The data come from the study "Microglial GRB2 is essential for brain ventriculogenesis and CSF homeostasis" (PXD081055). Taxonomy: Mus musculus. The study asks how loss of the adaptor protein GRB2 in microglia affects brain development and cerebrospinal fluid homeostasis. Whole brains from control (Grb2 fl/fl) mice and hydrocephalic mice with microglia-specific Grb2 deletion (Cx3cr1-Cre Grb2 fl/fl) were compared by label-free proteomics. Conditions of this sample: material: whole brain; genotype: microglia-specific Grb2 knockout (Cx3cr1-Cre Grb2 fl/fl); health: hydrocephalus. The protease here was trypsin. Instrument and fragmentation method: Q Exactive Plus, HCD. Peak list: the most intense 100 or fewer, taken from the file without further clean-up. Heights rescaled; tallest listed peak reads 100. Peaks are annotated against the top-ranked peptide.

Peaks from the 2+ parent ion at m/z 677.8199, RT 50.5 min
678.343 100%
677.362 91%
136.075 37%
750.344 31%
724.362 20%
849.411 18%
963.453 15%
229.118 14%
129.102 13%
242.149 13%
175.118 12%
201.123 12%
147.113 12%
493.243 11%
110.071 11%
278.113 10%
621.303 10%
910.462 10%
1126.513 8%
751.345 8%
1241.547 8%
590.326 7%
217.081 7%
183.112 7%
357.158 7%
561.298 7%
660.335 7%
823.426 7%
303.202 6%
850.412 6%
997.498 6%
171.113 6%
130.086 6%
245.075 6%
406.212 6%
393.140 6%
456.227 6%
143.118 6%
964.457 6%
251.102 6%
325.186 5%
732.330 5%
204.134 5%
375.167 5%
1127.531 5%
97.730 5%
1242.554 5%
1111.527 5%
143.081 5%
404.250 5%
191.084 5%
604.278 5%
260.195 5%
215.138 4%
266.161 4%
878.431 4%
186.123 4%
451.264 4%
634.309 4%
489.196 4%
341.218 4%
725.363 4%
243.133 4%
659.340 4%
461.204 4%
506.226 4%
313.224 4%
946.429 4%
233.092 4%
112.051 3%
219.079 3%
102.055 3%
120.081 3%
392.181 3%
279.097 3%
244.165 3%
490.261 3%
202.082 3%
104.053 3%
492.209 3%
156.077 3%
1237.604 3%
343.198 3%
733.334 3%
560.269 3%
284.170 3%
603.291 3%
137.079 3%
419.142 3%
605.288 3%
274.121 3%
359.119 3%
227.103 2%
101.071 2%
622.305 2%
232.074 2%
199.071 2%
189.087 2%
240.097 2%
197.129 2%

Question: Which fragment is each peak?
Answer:
* 147.11 = y_1 +K
* 406.21 = y_3 +C(+57.02)V
* 493.24 = y_4 +S
* 621.30 = y_5 +Q
* 750.34 = y_6 +E
* 849.41 = y_7 +V
* 963.45 = y_8 +N
* 1126.51 = y_9 +Y
* 1241.55 = y_10 +D
* 229.12 = b_2 +ID
* 392.18 = b_3 +Y
* 506.23 = b_4 +N
* 129.10 = y_1-H2O
* 130.09 = y_1-NH3
* 603.29 = y_5-H2O
* 604.28 = y_5-NH3
* 732.33 = y_6-H2O
* 946.43 = y_8-NH3
* 489.20 = b_4-NH3
* 201.12 = a_2
* 393.14 = internal DYN
* 492.21 = internal DYNV
* 101.07 = imm Q
* 102.06 = imm E
* 136.08 = imm Y
* 137.08 = imm Y isotope
* 622.31 = y_5 isotope
* 733.33 = y_6-H2O isotope
* 751.35 = y_6 isotope
* 850.41 = y_7 isotope
* 964.46 = y_8 isotope
* 1242.55 = y_10 isotope

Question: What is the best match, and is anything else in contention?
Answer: IDYNVEQSC(+57.02)VK (confident)

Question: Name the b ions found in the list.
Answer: b2, b3 and b4.

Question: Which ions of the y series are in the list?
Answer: y1, y3, y4, y5, y6, y7, y8, y9 and y10.

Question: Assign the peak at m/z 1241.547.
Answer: The ion y_10 accounts for m/z 1241.547: the last 10 residues (DYNVEQSCVK), charge 1+.